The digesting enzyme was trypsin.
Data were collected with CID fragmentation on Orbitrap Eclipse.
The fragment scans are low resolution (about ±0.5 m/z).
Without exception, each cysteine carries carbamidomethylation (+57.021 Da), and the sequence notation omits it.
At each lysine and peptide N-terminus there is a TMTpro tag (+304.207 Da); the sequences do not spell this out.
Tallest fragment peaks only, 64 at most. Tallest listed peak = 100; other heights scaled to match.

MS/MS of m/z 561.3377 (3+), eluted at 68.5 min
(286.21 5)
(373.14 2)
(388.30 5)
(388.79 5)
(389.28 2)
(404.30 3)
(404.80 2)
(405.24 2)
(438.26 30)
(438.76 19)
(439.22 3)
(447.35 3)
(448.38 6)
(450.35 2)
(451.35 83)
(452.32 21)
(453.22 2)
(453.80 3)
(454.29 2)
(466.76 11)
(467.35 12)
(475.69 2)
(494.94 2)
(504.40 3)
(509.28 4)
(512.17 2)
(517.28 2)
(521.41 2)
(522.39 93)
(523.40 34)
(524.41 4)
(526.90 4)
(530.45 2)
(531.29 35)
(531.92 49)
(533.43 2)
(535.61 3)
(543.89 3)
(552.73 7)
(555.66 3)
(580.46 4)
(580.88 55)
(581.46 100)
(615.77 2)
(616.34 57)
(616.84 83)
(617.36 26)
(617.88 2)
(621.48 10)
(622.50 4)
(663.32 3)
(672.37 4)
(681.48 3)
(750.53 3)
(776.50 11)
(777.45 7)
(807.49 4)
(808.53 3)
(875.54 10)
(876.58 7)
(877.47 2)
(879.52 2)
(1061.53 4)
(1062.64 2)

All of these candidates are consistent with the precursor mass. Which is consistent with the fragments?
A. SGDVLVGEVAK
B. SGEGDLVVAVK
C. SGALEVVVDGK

Option A, SGDVLVGEVAK.

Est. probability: 0.99
Peak annotations:
451.35: y1
522.39: y2
621.48: y3
750.53: y4
807.49: y5
404.30: y5^2+
453.80: y6^2+
663.32: b4
776.50: b5
388.79: b5^2+
875.54: b6
438.26: b6^2+
466.76: b7^2+
1061.53: b8
531.29: b8^2+
580.88: b9^2+
616.84: b10^2+
504.40: y2-18
452.32: y1 iso1
523.40: y2 iso1
622.50: y3 iso1
1062.64: b8 iso1